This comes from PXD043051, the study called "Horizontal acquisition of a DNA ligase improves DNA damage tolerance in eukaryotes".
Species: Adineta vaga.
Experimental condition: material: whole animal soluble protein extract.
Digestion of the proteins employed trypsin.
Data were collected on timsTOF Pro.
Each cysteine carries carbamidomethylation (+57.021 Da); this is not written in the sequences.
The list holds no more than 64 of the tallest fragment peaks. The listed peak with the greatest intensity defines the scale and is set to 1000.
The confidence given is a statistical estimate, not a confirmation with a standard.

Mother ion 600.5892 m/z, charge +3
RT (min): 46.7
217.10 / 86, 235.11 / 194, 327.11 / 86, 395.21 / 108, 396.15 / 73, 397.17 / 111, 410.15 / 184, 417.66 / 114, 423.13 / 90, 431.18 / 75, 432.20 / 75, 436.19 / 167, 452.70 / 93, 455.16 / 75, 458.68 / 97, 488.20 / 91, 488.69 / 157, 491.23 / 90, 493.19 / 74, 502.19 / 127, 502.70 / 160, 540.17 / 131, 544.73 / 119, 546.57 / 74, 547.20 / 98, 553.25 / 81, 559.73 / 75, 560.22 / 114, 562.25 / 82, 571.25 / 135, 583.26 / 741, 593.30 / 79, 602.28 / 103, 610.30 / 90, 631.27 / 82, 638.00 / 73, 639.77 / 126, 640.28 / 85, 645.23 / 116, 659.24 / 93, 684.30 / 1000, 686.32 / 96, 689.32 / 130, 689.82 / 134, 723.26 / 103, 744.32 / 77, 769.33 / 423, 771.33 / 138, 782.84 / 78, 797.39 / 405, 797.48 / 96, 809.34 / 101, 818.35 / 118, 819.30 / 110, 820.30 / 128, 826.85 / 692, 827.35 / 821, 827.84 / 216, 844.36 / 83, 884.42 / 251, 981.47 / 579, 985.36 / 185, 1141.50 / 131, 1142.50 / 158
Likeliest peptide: FDCVHCPSLTFCEK
Estimated confidence: secure, 99%
Modified residues: only the fixed ones
Formula: C77H114N20O24S3
Error: -1.1 ppm
Bond coverage: 10 of 13
Observed mass: 1798.746 Da
Order taken from the database: V4-H5, C12-K14
Explained peaks: 235.11 = a2, 397.17 = int(CVH), 410.15 = b6 2+, 423.13 = b3, 436.19 = y3, 458.68 = b7 2+, 493.19 = b8-H2O 2+, 502.19 = b8 2+, 562.25 = y9-H2O 2+, 571.25 = y9 2+, 583.26 = y4, 631.27 = y10-NH3 2+, 684.30 = y5, 689.32 = y11 2+, 689.82 = y11 2+ isotope, 769.33 = y12 2+, 797.39 = y6, 818.35 = y13-NH3 2+, 819.30 = b6, 826.85 = y13 2+, 827.35 = y13 2+ isotope, 884.42 = y7, 981.47 = y8, 985.36 = b8-H2O, 1141.50 = y9, 1142.50 = y9 isotope